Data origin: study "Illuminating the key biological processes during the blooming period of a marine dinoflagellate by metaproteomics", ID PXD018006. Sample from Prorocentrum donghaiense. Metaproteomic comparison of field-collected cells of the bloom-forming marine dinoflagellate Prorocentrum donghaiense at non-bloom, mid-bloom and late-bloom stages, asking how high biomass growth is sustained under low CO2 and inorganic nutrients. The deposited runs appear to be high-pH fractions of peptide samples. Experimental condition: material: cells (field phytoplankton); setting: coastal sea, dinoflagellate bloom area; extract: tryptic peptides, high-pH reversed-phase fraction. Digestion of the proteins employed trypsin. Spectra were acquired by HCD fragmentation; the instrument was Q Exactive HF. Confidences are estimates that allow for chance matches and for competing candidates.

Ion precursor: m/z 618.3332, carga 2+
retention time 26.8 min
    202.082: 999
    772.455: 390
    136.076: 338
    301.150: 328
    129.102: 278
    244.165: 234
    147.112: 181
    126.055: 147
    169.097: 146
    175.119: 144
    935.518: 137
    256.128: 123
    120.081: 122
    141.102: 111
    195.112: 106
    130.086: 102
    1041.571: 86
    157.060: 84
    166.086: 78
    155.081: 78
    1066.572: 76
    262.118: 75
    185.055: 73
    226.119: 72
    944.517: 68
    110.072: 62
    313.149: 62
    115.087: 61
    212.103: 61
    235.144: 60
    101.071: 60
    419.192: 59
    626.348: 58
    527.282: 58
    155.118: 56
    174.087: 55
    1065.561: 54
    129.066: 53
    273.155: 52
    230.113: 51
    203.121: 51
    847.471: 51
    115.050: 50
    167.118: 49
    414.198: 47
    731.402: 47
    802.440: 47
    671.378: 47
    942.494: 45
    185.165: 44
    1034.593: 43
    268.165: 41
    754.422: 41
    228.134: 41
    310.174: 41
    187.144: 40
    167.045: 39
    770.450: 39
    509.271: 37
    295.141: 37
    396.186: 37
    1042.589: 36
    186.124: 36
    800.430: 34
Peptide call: SNVYPNTTLVK (0.90)
Mods: none; Calculated monoisotopic mass: 1234.6558 Da; Share of listed intensity explained: 51%; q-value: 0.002; Order not shown by the fragments: S1-N2, P5-V10
Fragment annotation:
- y1 +K, 147.112
- y7, 772.455
- y8 +Y, 935.518
- y9 +V, 1034.593
- b2 +SN, 202.082
- b3 +V, 301.150
- y1-H2O, 129.102
- y1-NH3, 130.086
- b2-NH3, 185.055
- a2, 174.087
- a3, 273.155
- internal PN, 212.103
- internal PNT-H2O, 295.141
- internal PNT, 313.149
- internal PNTT, 414.198
- internal PNTTL, 527.282
- internal PNTTLV, 626.348
- immonium Y, 136.076